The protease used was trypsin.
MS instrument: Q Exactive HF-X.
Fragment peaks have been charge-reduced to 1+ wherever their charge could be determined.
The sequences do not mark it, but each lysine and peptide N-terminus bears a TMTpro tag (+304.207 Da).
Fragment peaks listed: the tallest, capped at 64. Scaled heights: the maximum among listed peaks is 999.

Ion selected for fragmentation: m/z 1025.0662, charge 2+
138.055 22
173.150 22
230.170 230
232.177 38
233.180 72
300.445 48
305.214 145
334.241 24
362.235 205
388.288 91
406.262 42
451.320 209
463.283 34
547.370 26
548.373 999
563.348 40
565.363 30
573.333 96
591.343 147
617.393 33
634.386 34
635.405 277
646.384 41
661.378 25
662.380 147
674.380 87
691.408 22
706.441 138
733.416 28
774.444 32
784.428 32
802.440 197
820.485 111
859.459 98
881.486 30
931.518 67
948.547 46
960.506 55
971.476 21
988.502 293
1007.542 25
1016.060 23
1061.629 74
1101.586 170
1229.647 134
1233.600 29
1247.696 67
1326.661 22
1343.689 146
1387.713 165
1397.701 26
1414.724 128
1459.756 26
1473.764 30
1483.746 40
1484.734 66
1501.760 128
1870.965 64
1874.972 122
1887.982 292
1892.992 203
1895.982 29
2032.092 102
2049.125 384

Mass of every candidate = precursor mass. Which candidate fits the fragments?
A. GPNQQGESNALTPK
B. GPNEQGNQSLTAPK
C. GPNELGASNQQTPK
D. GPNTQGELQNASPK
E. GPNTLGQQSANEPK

D

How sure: 0.99
Fragment matches: tag ion = 305.21, a1 = 334.24, b1 = 362.24, y1 = 451.32, y2 = 548.37, b3 = 573.33, y3-H2O = 617.39, y3 = 635.41, a4 = 646.38, b4 = 674.38, y4 = 706.44, a5 = 774.44, b5-H2O = 784.43, b5 = 802.44, y5 = 820.49, b6 = 859.46, y6-NH3 = 931.52, y6 = 948.55, a7 = 960.51, b7-NH3 = 971.48, b7 = 988.50, p-H2O^2 = 1016.06, y7 = 1061.63, b8 = 1101.59, b9 = 1229.65, y9 = 1247.70, b10-NH3 = 1326.66, b10 = 1343.69, b11-NH3 = 1397.70, b11 = 1414.72, a12 = 1473.76, b12-H2O = 1483.75, b12-NH3 = 1484.73, b12 = 1501.76, p = 2049.13